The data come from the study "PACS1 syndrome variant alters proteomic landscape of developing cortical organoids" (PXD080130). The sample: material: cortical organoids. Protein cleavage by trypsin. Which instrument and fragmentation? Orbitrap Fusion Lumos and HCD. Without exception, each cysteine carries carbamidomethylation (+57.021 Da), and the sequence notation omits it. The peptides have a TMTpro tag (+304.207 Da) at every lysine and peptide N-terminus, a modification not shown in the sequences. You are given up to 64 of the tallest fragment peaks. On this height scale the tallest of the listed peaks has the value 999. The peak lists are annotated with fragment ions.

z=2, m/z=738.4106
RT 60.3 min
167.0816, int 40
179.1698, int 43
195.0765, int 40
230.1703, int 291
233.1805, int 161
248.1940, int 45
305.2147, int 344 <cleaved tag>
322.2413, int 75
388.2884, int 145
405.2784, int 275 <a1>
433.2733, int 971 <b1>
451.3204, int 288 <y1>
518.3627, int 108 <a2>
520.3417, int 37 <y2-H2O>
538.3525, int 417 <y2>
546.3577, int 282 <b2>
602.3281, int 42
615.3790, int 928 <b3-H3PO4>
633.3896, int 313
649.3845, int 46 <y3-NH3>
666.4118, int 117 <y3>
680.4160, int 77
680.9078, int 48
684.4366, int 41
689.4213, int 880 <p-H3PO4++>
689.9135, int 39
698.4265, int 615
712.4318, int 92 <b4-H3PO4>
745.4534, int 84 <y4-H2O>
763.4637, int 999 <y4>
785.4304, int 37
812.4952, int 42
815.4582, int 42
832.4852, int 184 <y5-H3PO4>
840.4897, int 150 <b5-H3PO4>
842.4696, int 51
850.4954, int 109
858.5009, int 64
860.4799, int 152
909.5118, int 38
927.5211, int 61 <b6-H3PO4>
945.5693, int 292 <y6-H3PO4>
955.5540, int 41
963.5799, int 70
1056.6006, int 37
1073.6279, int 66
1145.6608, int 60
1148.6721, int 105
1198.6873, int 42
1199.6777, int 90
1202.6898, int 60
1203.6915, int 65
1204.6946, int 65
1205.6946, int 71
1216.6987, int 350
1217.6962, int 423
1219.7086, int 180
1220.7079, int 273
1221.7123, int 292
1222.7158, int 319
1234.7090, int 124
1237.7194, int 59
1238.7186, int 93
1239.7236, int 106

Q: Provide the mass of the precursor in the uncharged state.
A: 1474.807 Da = 2 × (m/z − 1.00728).

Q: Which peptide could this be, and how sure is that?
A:
  QLS(ph)PQSK: 0.99

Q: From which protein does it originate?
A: Zinc finger CCCH domain-containing protein 18 (ZC3H18, Q86VM9), residues 891 to 897.

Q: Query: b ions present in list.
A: b1 and b2.

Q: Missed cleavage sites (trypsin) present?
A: Zero missed sites.